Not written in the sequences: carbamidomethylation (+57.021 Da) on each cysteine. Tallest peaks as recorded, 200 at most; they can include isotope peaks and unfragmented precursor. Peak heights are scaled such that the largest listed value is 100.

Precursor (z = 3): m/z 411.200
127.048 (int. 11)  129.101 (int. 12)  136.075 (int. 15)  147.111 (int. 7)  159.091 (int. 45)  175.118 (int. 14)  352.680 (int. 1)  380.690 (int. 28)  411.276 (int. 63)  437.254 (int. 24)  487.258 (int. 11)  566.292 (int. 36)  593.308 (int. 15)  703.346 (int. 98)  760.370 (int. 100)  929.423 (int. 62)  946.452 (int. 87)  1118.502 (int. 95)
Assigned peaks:
  760.370 y6
  703.346 y5
  1118.502 y9
  946.452 y7
  929.423 y7-NH3
  159.091 W immonium
  566.292 y4
  380.690 y6²⁺
  437.254 y3
  136.075 Y immonium
  175.118 y1
Candidate: IGDWGHEYVR (0.99)
Calculated monoisotopic mass: 1230.5782 Da; Share of listed intensity explained: 83%; Bonds covered: 7 of 9; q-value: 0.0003; Protein's organism: Drosophila melanogaster; Residues the ladder does not order: G2-D3, Y8-V9

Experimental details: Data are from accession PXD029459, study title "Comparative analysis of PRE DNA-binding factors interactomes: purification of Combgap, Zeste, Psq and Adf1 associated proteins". Sample source (organism): Drosophila melanogaster. Affinity purification coupled to mass spectrometry was used to identify proteins associated with four Polycomb Response Element DNA-binding factors (Combgap, Psq, Zeste and Adf1) in Drosophila. Nuclear extracts from S2 cells were immunoprecipitated with polyclonal antibodies against each factor or with non-immune rabbit IgG as a control, each in triplicate. Conditions of this sample: strain: S2 cells; material: nuclear extract; extract: immunoprecipitation eluate. Proteolytic enzyme: trypsin. Acquisition instrument: Orbitrap Fusion Lumos.